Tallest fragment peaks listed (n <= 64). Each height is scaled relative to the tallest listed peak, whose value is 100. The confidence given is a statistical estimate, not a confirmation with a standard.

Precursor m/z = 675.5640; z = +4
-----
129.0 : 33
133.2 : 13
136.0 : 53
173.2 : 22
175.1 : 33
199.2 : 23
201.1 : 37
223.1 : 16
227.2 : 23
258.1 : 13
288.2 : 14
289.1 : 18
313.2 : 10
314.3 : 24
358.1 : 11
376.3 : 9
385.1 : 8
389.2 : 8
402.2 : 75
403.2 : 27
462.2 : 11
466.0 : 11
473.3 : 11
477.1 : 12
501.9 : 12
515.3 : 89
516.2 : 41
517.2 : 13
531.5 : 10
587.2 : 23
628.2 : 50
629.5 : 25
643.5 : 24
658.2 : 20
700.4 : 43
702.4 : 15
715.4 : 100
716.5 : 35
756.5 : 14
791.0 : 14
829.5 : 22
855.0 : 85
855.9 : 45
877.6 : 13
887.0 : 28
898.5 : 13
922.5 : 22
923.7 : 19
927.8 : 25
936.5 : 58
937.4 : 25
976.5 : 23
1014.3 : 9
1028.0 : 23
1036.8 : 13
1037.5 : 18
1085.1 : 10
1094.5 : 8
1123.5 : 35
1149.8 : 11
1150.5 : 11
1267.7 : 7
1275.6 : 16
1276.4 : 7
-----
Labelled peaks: y1 +R (175.1); y2 +N (289.1); y3 +L (402.2); y4 +I (515.3); y5 +L (628.2); y6 +S (715.4); y6++ (358.1); b15++ (855.0); b16++ +Y (936.5); b18++ +LS (1036.8); b20++ +LI (1149.8); y3-NH3 (385.1); y12-H2O++ (702.4); y19-H2O++ (1123.5); y4++ or b5-H2O++ (258.1); b16-NH3++ or b16-H2O++ (927.8); imm(Y) (136.0); y3 iso1 (403.2); y4 iso1 (516.2); y6 iso1 (716.5)
Proposed peptide: CCTKPESERM(ox)PCT(-h2o)EDYLSLILNR - less likely; alternatively CCTKPESERM(ox)PCTED(-h2o)YLSLILNR - less likely; alternatively CCT(-h2o)KPESERM(ox)PCTEDYLSLILNR - less likely; alternatively CCTKPE(-h2o)SERM(ox)PCTEDYLSLILNR - less likely

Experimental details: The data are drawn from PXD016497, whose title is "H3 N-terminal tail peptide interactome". Organism(s): Xenopus laevis. Recorded for this sample: material: egg extract; extract: biotinylated H3.3 N-terminal tail peptide pull-down, streptavidin beads. Digested with trypsin. Precursors were fragmented using HCD; instrument: Orbitrap Fusion. MS2 resolution: low (0.5 m/z tolerance).